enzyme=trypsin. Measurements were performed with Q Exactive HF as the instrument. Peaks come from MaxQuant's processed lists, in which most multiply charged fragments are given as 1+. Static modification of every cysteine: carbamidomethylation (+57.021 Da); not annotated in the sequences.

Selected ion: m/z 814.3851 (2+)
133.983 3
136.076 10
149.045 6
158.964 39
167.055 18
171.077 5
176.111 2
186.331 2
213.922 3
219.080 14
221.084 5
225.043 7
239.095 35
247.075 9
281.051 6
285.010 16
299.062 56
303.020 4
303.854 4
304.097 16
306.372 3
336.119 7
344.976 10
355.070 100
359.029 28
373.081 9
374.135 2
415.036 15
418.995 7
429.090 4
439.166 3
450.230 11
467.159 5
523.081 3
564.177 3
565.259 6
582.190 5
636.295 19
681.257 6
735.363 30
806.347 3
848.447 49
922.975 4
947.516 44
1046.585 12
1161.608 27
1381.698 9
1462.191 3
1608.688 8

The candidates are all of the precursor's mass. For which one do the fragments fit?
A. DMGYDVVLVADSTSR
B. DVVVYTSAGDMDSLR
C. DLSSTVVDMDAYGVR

Best fit: A

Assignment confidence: 0.99
What each peak is: 136.076 [Y immonium]; 219.080 [a2]; 247.075 [b2]; 304.097 [b3]; 336.119 [internal GYD]; 439.166 [a4]; 450.230 [y4]; 467.159 [b4]; 564.177 [b5-H2O]; 565.259 [y5]; 582.190 [b5]; 636.295 [y6]; 681.257 [b6]; 735.363 [y7]; 848.447 [y8]; 947.516 [y9]; 1046.585 [y10]; 1161.608 [y11]; 1381.698 [y13]